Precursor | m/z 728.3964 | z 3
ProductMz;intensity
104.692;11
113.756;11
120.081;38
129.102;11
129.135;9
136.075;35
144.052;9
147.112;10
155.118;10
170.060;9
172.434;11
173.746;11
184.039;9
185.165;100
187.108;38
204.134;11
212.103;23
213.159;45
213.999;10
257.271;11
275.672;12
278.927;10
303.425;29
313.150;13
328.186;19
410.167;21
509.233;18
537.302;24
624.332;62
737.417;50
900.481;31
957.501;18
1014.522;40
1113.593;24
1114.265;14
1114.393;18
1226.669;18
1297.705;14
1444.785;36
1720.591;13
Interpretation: VLDPNTVFALVNYISFK(cm)GK (confidence 0.75) or anything else (confidence 0.25)
Measured neutral mass: 2182.167 Da
Annotated peaks: 120.081 -> immonium F | 129.102 -> y1-H2O | 136.075 -> immonium Y | 147.112 -> y1 | 185.165 -> a2 | 187.108 -> y2-NH3 | 204.134 -> y2 | 212.103 -> internal-PN | 213.159 -> b2 | 313.150 -> internal-PNT | 328.186 -> b3 | 537.302 -> y4 | 624.332 -> y5 | 737.417 -> y6 | 900.481 -> y7 | 957.501 -> b9 | 1014.522 -> y8 | 1113.593 -> y9 | 1226.669 -> y10 | 1297.705 -> y11 | 1444.785 -> y12

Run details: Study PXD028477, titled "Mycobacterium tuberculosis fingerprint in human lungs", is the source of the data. Species listed for the study: Homo sapiens and Mycobacterium tuberculosis H37Rv. The proteins had been digested by trypsin. Acquisition instrument: Q Exactive HF-X.